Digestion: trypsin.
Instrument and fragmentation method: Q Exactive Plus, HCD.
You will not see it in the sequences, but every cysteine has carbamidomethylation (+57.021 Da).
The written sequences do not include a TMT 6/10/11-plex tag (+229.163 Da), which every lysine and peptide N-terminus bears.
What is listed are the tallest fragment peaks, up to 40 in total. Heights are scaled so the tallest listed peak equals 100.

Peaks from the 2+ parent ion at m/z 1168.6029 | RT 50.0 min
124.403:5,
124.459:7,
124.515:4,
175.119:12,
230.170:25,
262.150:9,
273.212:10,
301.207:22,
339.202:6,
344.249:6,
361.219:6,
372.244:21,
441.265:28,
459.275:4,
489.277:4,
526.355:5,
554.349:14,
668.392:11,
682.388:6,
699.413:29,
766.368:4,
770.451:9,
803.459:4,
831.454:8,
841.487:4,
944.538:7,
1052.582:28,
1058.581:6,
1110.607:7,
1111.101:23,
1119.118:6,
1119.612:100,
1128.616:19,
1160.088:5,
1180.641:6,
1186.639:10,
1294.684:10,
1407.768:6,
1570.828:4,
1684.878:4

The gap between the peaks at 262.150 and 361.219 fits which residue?
They sit 99.069 apart, and that matches valine (V) (residue mass 99.068).

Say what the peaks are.
175.119 y_1, 262.150 y_2, 361.219 y_3, 489.277 y_4, 699.413 y_6, 770.451 y_7, 841.487 y_8, 1052.582 y_10, 1180.641 y_11, 1294.684 y_12, 1407.768 y_13, 1570.828 y_14, 1684.878 y_15, 301.207 b_1, 372.244 b_2, 766.368 b_5, 682.388 y_6-NH3, 441.265 b_3-H3PO4, 554.349 b_4-H3PO4, 668.392 b_5-H3PO4, 831.454 b_6-H3PO4, 944.538 b_7-H3PO4, 1058.581 b_8-H3PO4, 1186.639 b_9-H3PO4, 273.212 a_1, 344.249 a_2, 1119.612 parent-H3PO4^2+, 1160.088 parent-NH3^2+, 339.202 int(PLQ), 230.170 intact tag

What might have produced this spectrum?
AAS(+79.97)LNYLNQPNAAPLQVSR [0.99]

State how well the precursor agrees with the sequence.
A theoretical m/z of 1168.6017 puts the error at +1.0 ppm.

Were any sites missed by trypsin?
None.

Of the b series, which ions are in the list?
b1, b2 and b5.

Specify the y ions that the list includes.
y1, y2, y3, y4, y6, y7, y8, y10, y11, y12, y13, y14 and y15.